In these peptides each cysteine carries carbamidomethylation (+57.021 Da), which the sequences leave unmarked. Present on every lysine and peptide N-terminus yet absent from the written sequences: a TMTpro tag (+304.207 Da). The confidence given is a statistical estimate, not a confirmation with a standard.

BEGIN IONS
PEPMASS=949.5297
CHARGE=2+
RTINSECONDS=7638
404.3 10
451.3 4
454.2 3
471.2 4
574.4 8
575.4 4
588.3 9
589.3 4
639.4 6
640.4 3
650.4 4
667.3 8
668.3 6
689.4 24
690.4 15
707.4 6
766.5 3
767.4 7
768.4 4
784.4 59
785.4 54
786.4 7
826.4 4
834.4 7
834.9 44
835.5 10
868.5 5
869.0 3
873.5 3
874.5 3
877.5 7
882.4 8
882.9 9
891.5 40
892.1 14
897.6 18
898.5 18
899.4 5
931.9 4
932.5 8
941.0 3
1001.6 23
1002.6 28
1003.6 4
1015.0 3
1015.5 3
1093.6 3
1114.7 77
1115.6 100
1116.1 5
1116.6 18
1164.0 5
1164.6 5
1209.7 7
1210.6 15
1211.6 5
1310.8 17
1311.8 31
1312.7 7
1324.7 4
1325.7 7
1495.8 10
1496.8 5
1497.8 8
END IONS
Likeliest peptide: VGLDPSQLPVGENGIV
Est. probability: 0.99
Bonds covered: 7 of 15
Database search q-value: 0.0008
Neutral mass: 1897.045 Da
Order not shown by the fragments: G2-L3, P5-S6, P9-V10, G11-V16
Fragment annotation: 588.3 (y6), 784.4 (y8), 897.6 (y9), 1209.7 (y12), 1324.7 (y13), 404.3 (b1), 574.4 (b3), 689.4 (b4), 873.5 (b6), 1001.6 (b7), 1114.7 (b8), 1310.8 (b10), 766.5 (y8-H2O), 767.4 (y8-NH3), 589.3 (y6+i)

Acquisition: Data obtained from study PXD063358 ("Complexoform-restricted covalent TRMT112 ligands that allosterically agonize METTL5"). Taxonomy: Homo sapiens. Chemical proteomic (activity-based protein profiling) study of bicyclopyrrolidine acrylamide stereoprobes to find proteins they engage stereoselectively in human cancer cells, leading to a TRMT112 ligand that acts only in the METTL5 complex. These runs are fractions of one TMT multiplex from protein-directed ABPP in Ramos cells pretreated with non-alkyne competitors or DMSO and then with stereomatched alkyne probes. Experimental condition: strain: Ramos; material: cells; extract: streptavidin enrichment of probe-labelled proteins (protein-directed ABPP); method: TMT multiplex, MS3, Orbitrap; multiplexed conditions: DMSO or competitors FWG-1A, FWG-1B, FWG-2A, FWG-2B (50 µM, 3 h) followed by alkyne probes FWG-3A, FWG-3B, FWG-4A, FWG-4B (10 µM, 1 h); fraction: 06. The peptides result from digestion with trypsin. Fragmentation mode: CID. Fragment m/z values are accurate only to about 0.5.